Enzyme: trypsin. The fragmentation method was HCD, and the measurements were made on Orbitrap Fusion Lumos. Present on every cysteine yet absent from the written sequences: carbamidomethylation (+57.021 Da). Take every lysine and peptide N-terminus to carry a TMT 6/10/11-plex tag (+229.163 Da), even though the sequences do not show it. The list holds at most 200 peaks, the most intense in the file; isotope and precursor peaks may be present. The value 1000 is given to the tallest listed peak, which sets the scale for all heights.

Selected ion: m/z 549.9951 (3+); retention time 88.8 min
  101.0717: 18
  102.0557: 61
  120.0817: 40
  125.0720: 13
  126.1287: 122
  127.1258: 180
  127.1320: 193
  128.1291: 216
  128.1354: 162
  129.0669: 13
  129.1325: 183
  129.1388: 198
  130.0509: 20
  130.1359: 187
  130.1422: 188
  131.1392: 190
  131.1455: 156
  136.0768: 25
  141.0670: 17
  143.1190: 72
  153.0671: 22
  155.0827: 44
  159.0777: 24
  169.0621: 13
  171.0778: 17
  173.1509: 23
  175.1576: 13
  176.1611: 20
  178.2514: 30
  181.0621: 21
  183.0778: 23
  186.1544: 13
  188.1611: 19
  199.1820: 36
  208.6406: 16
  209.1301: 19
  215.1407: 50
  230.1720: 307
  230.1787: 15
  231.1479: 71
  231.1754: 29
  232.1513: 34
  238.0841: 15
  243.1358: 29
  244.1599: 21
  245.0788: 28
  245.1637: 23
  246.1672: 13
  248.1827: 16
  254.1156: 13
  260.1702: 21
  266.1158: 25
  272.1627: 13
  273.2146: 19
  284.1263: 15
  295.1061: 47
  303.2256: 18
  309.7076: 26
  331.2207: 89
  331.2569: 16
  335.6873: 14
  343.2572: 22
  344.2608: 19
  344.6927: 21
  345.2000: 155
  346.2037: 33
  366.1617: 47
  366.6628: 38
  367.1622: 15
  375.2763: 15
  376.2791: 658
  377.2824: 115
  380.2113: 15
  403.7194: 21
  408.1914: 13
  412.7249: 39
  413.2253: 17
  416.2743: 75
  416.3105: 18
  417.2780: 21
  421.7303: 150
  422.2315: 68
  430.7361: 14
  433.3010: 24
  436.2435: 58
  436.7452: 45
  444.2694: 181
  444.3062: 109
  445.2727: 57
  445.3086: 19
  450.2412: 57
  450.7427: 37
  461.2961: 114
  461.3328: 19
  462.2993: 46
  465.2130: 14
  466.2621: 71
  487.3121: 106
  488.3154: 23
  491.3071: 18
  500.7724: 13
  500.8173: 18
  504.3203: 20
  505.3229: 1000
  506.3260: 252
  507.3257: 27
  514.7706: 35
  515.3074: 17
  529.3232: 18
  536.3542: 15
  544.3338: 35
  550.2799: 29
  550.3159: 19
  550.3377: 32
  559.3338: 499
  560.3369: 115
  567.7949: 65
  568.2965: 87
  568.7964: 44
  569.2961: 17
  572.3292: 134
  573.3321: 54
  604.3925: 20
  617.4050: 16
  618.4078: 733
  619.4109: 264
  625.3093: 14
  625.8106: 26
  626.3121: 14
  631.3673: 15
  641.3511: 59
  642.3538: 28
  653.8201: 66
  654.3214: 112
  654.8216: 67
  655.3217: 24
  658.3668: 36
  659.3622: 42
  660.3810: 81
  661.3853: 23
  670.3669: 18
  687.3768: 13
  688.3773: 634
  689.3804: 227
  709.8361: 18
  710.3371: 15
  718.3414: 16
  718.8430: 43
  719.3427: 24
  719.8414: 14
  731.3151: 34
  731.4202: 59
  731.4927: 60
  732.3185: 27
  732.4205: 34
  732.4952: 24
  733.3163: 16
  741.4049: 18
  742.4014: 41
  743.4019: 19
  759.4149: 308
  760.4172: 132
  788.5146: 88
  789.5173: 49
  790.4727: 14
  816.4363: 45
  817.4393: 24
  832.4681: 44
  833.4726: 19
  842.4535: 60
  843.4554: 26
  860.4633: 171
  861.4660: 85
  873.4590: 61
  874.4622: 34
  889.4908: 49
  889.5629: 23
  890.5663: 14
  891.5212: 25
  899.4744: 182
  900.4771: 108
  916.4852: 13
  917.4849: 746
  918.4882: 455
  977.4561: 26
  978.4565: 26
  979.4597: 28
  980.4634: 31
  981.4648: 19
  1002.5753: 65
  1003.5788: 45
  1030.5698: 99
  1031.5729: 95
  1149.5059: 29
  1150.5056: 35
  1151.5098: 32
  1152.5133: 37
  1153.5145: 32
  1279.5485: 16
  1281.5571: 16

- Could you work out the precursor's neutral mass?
  First m/z − 1.00728, then × 3: 1646.963 Da.

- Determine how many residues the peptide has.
  Residue count: 11.

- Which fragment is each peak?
  376.2791 y1 +K; 505.3229 y2 +E; 618.4078 y3 +I; 309.7076 y3^2; 731.4927 y4 +I; 788.5146 y5 +G; 889.5629 y6 +T; 331.2207 b1 +T; 444.3062 b2 +L; 559.3338 b3 +D; 688.3773 b4 +E; 759.4149 b5 +A; 860.4633 b6 +T; 917.4849 b7 +G; 1030.5698 b8 +I; 487.3121 y2-H2O; 244.1599 y2-H2O^2; 670.3669 b4-H2O; 741.4049 b5-H2O; 842.4535 b6-H2O; 899.4744 b7-H2O; 303.2256 a1; 416.3105 a2; 660.3810 a4; 731.4202 a5; 832.4681 a6; 889.4908 a7; 1002.5753 a8; 141.0670 internal TG-H2O; 159.0777 internal TG; 215.1407 internal IE-CO; 243.1358 internal IE; 245.0788 internal DE; 272.1627 internal TGI; 102.0557 Imm-E; 230.1720 tag ion; 126.1287 reporter; 127.1258 reporter; 127.1320 reporter; 128.1291 reporter; 128.1354 reporter; 129.1325 reporter; 129.1388 reporter; 130.1359 reporter; 130.1422 reporter; 131.1392 reporter; 131.1455 reporter; 231.1754 tag ion+i; 377.2824 y1+i; 445.3086 b2+i; 488.3154 y2-H2O+i; 506.3260 y2+i; 507.3257 y2+2i; 560.3369 b3+i; 619.4109 y3+i; 661.3853 a4+i; 689.3804 b4+i; 732.4205 a5+i; 732.4952 y4+i; 760.4172 b5+i; 789.5173 y5+i; 833.4726 a6+i; 843.4554 b6-H2O+i; 861.4660 b6+i; 890.5663 y6+i; 900.4771 b7-H2O+i; 918.4882 b7+i; 1003.5788 a8+i; 1031.5729 b8+i

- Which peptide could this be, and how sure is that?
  {"TLDEATGIIEK": "very strong"}

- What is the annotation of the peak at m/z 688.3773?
  Peak at m/z 688.3773, assigned b4: the first 4 residues (TLDE), charge 1+.